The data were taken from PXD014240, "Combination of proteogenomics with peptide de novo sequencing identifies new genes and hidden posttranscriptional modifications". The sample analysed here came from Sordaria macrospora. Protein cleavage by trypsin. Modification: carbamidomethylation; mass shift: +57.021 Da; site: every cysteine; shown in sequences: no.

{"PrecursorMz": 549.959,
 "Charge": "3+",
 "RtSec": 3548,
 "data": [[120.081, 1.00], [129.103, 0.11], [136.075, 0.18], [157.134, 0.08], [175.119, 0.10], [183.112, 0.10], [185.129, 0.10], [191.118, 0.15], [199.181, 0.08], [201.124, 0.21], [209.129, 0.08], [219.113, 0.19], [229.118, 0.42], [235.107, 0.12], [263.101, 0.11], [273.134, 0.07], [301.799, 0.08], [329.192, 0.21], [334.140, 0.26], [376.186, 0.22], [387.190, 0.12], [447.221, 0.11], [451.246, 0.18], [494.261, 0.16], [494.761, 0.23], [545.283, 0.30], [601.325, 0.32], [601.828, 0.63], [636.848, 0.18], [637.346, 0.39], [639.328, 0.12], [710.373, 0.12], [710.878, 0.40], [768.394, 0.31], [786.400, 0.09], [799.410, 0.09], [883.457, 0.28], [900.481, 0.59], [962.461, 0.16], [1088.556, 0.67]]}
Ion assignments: [(175.119, "y1"), (329.192, "y3"), (900.481, "y9"), (494.261, "y10++"), (1088.556, "y11"), (601.325, "y12++"), (636.848, "y13++"), (710.373, "y14++"), (229.118, "b2"), (376.186, "b3"), (447.221, "b4"), (639.328, "y7-NH3"), (786.400, "y8-NH3"), (883.457, "y9-NH3"), (201.124, "a2"), (157.134, "internal AL-CO"), (185.129, "internal AL"), (191.118, "internal FA-CO"), (219.113, "internal FA"), (235.107, "internal DF-CO"), (263.101, "internal DF"), (334.140, "internal DFA"), (120.081, "imm(F)")]
Candidate sequences:
  IDFALTSPFGGGRPGR, almost certain, 99%
Chemical formula: C74H114N22O21
Cleavages seen: 8 of 15
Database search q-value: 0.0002
Species: Sordaria macrospora
Precursor neutral mass: 1646.855 Da
Cleavage: one end was not made by the enzyme